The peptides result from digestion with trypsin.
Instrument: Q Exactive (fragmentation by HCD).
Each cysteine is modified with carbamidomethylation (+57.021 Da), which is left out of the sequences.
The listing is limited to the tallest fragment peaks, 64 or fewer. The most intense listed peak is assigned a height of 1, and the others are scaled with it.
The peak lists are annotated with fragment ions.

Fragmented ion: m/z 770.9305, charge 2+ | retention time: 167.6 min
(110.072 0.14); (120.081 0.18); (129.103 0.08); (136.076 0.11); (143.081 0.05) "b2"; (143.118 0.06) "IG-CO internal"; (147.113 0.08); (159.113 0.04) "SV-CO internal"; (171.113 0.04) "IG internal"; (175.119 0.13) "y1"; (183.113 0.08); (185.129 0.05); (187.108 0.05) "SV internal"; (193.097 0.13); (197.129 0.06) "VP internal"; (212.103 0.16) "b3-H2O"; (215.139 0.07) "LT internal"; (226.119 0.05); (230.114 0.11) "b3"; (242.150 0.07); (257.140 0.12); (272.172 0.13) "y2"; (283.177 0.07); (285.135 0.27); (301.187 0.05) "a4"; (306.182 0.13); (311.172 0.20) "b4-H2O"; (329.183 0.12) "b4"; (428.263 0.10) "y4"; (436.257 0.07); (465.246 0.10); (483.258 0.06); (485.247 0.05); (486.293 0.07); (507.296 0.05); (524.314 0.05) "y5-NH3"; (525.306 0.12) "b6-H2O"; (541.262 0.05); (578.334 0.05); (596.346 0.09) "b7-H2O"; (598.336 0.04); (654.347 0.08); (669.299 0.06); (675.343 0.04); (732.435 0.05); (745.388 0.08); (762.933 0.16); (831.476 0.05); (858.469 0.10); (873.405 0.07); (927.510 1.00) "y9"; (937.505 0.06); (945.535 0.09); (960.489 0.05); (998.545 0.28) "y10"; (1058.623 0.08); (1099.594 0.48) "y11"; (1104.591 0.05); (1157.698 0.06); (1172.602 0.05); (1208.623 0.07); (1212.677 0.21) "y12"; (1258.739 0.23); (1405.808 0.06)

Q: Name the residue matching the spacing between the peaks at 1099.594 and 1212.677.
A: Observed difference: 113.083. Matching residue: leucine or isoleucine (L/I). Residue mass: 113.084.

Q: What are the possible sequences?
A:
1) AASVLTAPMASIGVPR (99%)